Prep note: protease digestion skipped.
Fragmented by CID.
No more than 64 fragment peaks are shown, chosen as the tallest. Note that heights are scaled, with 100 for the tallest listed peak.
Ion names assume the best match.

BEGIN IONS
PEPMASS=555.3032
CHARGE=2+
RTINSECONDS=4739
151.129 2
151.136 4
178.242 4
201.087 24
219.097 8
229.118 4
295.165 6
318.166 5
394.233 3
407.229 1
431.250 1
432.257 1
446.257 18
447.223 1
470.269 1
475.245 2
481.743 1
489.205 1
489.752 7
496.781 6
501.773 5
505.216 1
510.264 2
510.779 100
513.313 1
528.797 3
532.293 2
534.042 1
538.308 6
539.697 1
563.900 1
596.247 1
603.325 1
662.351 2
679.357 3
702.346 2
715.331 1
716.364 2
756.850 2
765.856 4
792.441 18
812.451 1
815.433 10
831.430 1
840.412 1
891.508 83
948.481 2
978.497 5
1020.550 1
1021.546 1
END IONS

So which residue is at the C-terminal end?
It is alanine (A).

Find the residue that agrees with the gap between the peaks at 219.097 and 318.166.
With a residue mass of 99.068, valine (V) matches the gap of 99.069.

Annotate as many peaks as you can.
219.10: y2 +EA
318.17: y3 +V
431.25: y4 +L
840.41: y7 +FDF
532.29: b4
679.36: b5 +F
792.44: b6 +L
891.51: b7 +V
446.26: b7++
1020.55: b8 +E
510.78: b8++
201.09: y2-H2O
501.77: b8-H2O++
229.12: internal VE
1021.55: b8 isotope

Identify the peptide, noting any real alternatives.
RLFDFLVEA
Confidence in the match: 99%
Lower-ranked matches: none close

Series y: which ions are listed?
y2, y3, y4 and y7.

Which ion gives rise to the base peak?
Assignment for m/z 510.779: b8++, i.e. the first 8 residues (RLFDFLVE), charge 2+.

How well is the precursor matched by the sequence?
The theoretical m/z is 555.3031, which gives an error of +0.1 ppm.

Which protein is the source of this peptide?
Unconventional myosin-If (MYO1F, O00160), residues 360 to 368.